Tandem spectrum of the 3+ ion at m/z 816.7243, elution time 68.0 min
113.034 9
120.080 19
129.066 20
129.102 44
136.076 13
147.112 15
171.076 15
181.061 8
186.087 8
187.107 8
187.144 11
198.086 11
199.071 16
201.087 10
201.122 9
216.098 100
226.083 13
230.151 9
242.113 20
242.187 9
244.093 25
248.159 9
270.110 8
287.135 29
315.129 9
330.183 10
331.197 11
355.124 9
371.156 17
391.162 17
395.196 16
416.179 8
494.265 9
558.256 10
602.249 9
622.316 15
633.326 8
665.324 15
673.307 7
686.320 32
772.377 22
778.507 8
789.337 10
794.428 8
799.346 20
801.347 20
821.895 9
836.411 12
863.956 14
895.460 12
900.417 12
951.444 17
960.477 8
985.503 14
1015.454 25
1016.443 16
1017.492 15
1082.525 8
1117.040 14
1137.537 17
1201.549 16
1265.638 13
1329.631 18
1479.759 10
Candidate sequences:
1. TNAENEFVTIKK(cm)DVDGAYM(ox)TK [70%]
2. anything else [30%]
Precursor neutral mass: 2447.151 Da
What each peak is: imm(F) at 120.080, internal GA at 129.066, y1-H2O at 129.102, imm(Y) at 136.076, y1 at 147.112, internal NA at 186.087, b2-H2O at 198.086, b2-NH3 at 199.071, internal AE at 201.087, internal VT at 201.122, b2 at 216.098, internal EN-H2O at 226.083, y2-H2O at 230.151, internal IK at 242.187, internal EN at 244.093, y2 at 248.159, b3-NH3 at 270.110, b3 at 287.135, internal NAE at 315.129, y3-CH4SO at 331.197, internal NEF at 391.162, y3 at 395.196, b4 at 416.179, y4-CH4SO at 494.265, y4 at 558.256, y6-CH4SO at 622.316, y11-CH4SO²⁺ at 633.326, y11²⁺ at 665.324, y6 at 686.320, y13²⁺ at 772.377, y7 at 801.347, y8-CH4SO at 836.411, y15²⁺ at 895.460, y8 at 900.417, y9-CH4SO at 951.444, y9 at 1015.454, y19²⁺ at 1117.040, y10-CH4SO at 1137.537, y10 at 1201.549, y11-CH4SO at 1265.638, y11 at 1329.631

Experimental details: The sample originates from Mus musculus. Conditions of this sample: material: keratinocytes; genotype: Cre-inducible TurboID-MAP3K1 transgenic. Enzymatic digestion was performed using trypsin. Acquisition details: instrument Orbitrap Eclipse, fragmentation HCD.